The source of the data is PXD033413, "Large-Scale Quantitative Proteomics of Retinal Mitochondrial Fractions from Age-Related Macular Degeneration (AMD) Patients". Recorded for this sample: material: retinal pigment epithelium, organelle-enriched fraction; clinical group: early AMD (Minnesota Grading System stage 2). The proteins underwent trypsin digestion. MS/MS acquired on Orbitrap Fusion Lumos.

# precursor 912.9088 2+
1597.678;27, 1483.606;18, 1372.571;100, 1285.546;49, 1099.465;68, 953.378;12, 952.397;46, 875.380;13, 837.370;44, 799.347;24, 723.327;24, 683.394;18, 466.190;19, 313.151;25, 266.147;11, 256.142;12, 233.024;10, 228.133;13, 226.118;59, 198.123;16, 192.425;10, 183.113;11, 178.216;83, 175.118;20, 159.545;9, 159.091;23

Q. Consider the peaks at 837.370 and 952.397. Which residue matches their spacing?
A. gap=115.027; residue=aspartate (D); residue mass=115.027

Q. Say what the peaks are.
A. [(1372.571, "y11"), (1099.465, "y9"), (226.118, "internal-PQ"), (1285.546, "y10"), (952.397, "y8"), (837.370, "y7"), (1597.678, "y13"), (313.151, "internal-PQS"), (799.347, "y13²⁺"), (723.327, "y6"), (159.091, "immonium W"), (175.118, "y1"), (466.190, "y3"), (1483.606, "y12-NH3"), (198.123, "internal-PQ-CO"), (228.133, "b2")]

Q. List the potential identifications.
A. INPQSWFDNGSIC[Carbamidomethyl]MR (confidence 99%)